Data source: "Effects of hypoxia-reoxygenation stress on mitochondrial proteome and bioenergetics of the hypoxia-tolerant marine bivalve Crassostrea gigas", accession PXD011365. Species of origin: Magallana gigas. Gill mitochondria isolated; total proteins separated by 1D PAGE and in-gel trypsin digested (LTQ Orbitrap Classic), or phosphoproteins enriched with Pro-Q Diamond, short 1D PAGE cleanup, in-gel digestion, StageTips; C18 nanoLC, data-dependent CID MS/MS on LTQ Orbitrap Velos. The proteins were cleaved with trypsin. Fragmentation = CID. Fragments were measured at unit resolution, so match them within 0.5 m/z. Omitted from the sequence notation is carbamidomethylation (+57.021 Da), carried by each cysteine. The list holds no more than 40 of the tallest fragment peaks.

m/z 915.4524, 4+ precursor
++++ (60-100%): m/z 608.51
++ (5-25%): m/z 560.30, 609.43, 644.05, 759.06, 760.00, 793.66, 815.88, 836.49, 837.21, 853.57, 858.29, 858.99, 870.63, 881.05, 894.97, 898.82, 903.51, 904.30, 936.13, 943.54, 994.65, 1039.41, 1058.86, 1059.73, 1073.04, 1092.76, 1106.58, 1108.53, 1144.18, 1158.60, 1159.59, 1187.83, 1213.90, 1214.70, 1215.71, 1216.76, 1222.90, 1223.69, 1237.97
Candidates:
- LFDAIPSPYDNQIQAENANN[Deamidated]GVAPPDLSYVVLGR: 0.40
- LFDAIPSPYDNQIQAENAN[Deamidated]NGVAPPDLSYVVLGR: 0.05
Too few site-determining ions to place the modification firmly.
Observed mass: 3657.780 Da
Explained peaks, taking the likeliest candidate:
560.30 → b5
608.51 → y11++
644.05 → y12++
836.49 → y16++
994.65 → b18++
1213.90 → y23++ or b23-H2O++
1215.71 → y11
1216.76 → y11 isotope
1222.90 → b23++